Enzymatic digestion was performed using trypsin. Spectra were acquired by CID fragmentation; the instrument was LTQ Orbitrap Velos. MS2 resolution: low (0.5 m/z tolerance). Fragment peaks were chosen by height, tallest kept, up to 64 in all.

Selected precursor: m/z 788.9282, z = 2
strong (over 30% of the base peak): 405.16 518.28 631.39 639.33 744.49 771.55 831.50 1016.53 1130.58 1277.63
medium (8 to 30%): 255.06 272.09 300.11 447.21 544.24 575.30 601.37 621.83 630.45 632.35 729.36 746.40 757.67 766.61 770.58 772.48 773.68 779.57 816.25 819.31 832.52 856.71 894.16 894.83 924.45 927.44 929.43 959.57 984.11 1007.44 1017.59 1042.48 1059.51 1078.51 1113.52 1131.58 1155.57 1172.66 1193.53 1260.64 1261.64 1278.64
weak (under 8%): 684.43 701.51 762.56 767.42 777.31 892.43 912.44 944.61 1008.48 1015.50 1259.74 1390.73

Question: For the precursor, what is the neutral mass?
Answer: Evaluating 2 × (m/z − 1.00728) gives 1575.842 Da.

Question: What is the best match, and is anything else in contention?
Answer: WLFNGQSLLLTER [almost certain, 99%]

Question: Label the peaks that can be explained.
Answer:
a2 272.09
b2 300.11
y3 405.16
b3 447.21
y4 518.28
b4-NH3 544.24
b5-NH3 601.37
y11-H2O++ 630.45
y5 631.39
y5 M+1 632.35
y11++ 639.33
b6-NH3 729.36
y6 744.49
b6 746.40
b7-NH3 816.25
y7 831.50
y7 M+1 832.52
b8-NH3 929.43
y8 959.57
y9 1016.53
y9 M+1 1017.59
b9-NH3 1042.48
b9 1059.51
y10-NH3 1113.52
y10 1130.58
y10 M+1 1131.58
b10-NH3 1155.57
b10 1172.66
y11-H2O 1259.74
y11-NH3 1260.64
y11-NH3 M+1 1261.64
y11 1277.63
y11 M+1 1278.64
y12 1390.73

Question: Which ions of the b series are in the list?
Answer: b2, b3, b6, b9 and b10.

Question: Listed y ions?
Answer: y3, y4, y5, y6, y7, y8, y9, y10, y11 and y12.

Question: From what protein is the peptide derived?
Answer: CEA cell adhesion molecule 21 (LOC110260994, A0A4X1W3E2), residues 178 to 190 (other genes whose proteins hold it: 15).

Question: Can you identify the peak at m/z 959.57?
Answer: That peak, m/z 959.57, is y8: the last 8 residues (QSLLLTER), charge 1+.